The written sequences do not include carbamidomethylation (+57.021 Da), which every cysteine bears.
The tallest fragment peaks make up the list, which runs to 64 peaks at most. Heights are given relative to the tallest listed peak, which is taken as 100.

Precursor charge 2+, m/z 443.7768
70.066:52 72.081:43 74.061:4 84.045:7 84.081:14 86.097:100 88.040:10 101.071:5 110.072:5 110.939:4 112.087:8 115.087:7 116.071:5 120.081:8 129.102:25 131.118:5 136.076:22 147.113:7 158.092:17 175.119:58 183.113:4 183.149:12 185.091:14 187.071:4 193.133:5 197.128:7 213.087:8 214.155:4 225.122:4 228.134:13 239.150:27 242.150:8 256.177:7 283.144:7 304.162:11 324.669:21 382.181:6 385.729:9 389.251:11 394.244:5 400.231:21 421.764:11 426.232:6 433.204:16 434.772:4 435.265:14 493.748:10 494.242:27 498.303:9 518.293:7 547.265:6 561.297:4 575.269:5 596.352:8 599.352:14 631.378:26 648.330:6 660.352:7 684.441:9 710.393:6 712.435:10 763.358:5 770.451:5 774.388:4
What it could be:
1. VRLETLR - 99%
Formula: C38H71N13O11
Monoisotopic mass: 885.5396 Da
Mass error: -0.6 ppm
Explained intensity: 47%
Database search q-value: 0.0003
Measured neutral mass: 885.539 Da
Residues whose order the peaks leave open: none
Assigned peaks: 175.119 y1, 389.251 y3, 518.293 y4, 631.378 y5, 394.244 y6(2+), 256.177 b2, 498.303 b4, 599.352 b5, 712.435 b6, 158.092 y1-NH3, 770.451 y6-NH3, 385.729 y6-NH3(2+), 239.150 b2-NH3, 684.441 a6, 434.772 precursor-H2O(2+), 435.265 precursor-NH3(2+), 72.081 immonium V, 74.061 immonium T, 84.045 immonium E-H2O, 86.097 immonium L/I, 112.087 immonium R-NH3
Likely also present: DPIQLDSKEER, 3+, precursor 443.89. Ions: 213.087 b2, 304.162 y2, 433.204 y3, 561.297 y4, 648.330 y5, 763.358 y6

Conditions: Source species: Segatella baroniae B14. Experimental condition: strain: B14; material: cells; medium: M2-B. Cleavage enzyme: trypsin. The instrument in this experiment was Q Exactive HF; ions were fragmented by HCD.